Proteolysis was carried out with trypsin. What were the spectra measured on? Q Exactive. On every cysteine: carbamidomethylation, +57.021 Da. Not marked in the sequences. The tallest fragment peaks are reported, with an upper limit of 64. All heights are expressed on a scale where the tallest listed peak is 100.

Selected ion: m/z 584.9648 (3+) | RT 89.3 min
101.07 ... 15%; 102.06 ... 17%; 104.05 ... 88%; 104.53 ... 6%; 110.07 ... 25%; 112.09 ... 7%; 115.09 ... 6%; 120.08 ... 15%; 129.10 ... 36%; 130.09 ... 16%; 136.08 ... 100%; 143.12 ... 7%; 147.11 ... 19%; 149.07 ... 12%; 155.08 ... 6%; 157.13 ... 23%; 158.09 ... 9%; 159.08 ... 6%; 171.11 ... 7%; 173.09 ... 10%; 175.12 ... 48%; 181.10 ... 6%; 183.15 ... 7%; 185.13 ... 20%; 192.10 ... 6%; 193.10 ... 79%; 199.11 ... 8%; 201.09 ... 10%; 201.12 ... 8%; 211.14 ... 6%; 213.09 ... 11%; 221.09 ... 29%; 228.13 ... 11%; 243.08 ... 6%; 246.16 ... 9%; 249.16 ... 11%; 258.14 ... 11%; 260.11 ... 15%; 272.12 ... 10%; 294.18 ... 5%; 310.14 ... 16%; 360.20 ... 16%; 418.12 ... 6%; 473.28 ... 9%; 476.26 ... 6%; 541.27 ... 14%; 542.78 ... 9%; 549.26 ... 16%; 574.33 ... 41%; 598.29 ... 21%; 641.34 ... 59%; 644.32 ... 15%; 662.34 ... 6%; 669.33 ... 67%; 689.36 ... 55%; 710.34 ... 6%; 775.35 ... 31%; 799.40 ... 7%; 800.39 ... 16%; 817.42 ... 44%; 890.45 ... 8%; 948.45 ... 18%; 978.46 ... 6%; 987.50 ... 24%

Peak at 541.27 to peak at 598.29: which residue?
It works out to 57.02, which fits glycine (G) (residue mass 57.02).

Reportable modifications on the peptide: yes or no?
No reportable modification.

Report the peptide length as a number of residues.
It has 17 residues.

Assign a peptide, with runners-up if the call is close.
1) RPTADGAPPDLGETVEK | 99%

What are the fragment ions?
b7 at 669.33, a7 at 641.34, y1-18 at 129.10, y9 at 987.50, b6 at 598.29, y1 at 147.11, imm E at 102.06, y1-17 at 130.09, y6-18 at 644.32, b5 at 541.27, y2-18 at 258.14, y10^2 at 542.78, y8 at 890.45, imm R-17 at 112.09, y6 at 662.34, b10 at 978.46
Further peaks fit a co-eluting peptide: GYMQDTLNAR, 2+, precursor 584.77. Ions: y1 at 175.12, b2 at 221.09, y2 at 246.16, y3 at 360.20, y4 at 473.28, y5 at 574.33, y6 at 689.36, y7 at 817.42, y8 at 948.45